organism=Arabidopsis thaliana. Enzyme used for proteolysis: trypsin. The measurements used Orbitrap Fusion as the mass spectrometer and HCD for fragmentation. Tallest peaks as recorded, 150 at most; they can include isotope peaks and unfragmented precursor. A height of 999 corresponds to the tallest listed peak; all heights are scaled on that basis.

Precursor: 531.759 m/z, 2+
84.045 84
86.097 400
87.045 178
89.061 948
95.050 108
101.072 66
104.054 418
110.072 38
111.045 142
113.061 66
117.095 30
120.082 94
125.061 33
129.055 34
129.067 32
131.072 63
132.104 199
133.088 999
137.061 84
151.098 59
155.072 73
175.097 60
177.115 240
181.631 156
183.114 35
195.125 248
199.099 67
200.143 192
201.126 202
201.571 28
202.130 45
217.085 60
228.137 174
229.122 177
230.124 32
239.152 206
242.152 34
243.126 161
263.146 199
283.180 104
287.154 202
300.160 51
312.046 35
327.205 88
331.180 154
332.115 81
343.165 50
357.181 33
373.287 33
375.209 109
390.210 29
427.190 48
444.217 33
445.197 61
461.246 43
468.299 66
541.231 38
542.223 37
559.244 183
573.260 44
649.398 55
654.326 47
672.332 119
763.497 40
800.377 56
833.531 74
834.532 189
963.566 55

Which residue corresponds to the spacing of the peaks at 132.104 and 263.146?
Difference 131.042, in line with methionine (M) (residue mass 131.040).

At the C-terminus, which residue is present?
L/I = leucine or isoleucine.

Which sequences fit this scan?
{"NLDTDLQML": "very high, 99%"}

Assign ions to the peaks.
84.045: imm(Q-NH3), 86.097: imm(L/I), 101.072: imm(Q), 104.054: imm(M), 132.104: y1, 200.143: a2, 228.137: b2, 263.146: y2, 332.115: internal-DTD, 343.165: b3, 357.181: internal-DLQ, 427.190: b4-NH3, 444.217: b4, 445.197: internal-LDTD, 541.231: b5-H2O, 542.223: b5-NH3, 559.244: b5, 654.326: b6-H2O, 672.332: b6, 800.377: b7

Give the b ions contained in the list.
b2, b3, b4, b5, b6 and b7.

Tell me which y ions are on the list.
y1 and y2.

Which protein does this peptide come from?
Vacuolar protein sorting-associated protein 51 homolog (VPS51, Q0WQ75), residues 79 to 87; the same sequence is also encoded elsewhere (other genes: 3).

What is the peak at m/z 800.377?
Peak at m/z 800.377, assigned b7: the first 7 residues (NLDTDLQ), charge 1+.